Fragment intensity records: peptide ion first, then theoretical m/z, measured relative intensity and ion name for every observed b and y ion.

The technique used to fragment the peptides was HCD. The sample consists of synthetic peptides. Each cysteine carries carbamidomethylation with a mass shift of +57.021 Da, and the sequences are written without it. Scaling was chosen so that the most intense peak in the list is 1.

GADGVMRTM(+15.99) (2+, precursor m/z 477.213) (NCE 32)
129.066[0.47] "b2"
166.053[0.07] "y1"
244.093[0.17] "b3"
267.101[0.02] "y2"
301.114[0.10] "b4"
327.159[0.05] "y5^2"
355.670[0.02] "y6^2"
400.183[0.03] "b5"
413.183[0.02] "y7^2"
423.202[0.08] "y3"
554.242[1.00] "y4"
653.311[0.16] "y5"
687.324[0.01] "b7"
710.332[0.44] "y6"
825.359[0.33] "y7"

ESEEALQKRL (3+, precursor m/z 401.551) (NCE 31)
132.102[0.04] "y1"
217.082[0.15] "b2"
272.682[0.08] "y4^2"
288.203[0.22] "y2"
329.224[0.28] "y5^2"
346.124[0.07] "b3"
364.742[0.45] "y6^2"
416.298[0.58] "y3"
429.264[0.25] "y7^2"
493.785[0.12] "y8^2"
537.301[0.12] "y9^2"
544.357[1.00] "y4"
657.441[0.42] "y5"
728.478[0.36] "y6"
857.520[0.14] "y7"

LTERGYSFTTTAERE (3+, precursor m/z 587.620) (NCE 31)
148.060[0.20] "y1"
215.139[0.08] "b2"
303.148[0.06] "y5^2"
304.162[0.09] "y2"
353.672[0.05] "y6^2"
404.203[0.08] "b7^2"
433.204[0.22] "y3"
477.738[0.03] "b8^2"
500.283[0.02] "b4"
504.241[0.69] "y4"
528.261[0.12] "b9^2"
578.785[0.06] "b10^2"
605.289[1.00] "y5"
706.337[0.88] "y6"
709.339[0.03] "y12^2"
720.367[0.13] "b6"
773.860[0.18] "y13^2"
807.384[0.98] "y7"
824.384[0.25] "y14^2"
954.453[0.46] "y8"
1041.485[0.03] "y9"
1055.516[0.13] "b9"
1156.563[0.03] "b10"